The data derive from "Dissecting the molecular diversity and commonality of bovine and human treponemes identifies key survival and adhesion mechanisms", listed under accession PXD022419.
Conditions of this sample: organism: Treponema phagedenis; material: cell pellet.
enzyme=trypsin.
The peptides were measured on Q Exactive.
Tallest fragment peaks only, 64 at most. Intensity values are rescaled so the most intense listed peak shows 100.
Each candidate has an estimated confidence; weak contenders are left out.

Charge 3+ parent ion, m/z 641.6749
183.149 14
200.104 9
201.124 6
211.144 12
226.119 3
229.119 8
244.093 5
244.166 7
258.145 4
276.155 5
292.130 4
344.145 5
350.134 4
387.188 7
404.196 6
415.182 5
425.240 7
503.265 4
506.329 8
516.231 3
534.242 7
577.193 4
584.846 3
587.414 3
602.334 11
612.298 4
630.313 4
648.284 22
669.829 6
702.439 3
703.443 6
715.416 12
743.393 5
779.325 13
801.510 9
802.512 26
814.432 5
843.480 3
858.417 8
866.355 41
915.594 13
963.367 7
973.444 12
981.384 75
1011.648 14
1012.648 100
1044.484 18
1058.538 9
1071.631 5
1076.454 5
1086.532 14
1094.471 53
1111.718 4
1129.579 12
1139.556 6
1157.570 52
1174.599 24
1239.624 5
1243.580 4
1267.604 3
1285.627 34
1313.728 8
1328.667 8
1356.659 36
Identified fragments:
244.166: y2
350.134: b3
404.196: y3
503.265: y4
602.334: y5
715.416: y6
843.480: y7
1313.728: y11
Suggested sequence: YGEIFPPIYQIVVC(+57.02)PK
Confidence: 0.90
Elemental formula: C93H139N19O23S; Calculated monoisotopic mass: 1922.0012 Da; Mass error: +0.9 ppm; Bonds covered: 8 of 15; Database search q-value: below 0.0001; Source protein: DUF2225 domain-containing protein (FUT82_13535, A0A0B7GZ90); Protein positions: 64-79; Precursor neutral mass: 1922.003 Da
Likely also present: DKEKEIDDLAQAIIDSMNEEEK (4+, m/z 641.56): y2 276.155, y4 534.242, b5 630.313, y5 648.284, b6 743.393, y6 779.325, b7 858.417, y7 866.355, b8 973.444, y8 981.384, b9 1086.532, y9 1094.471, b10 1157.570, b11 1285.627, b12 1356.659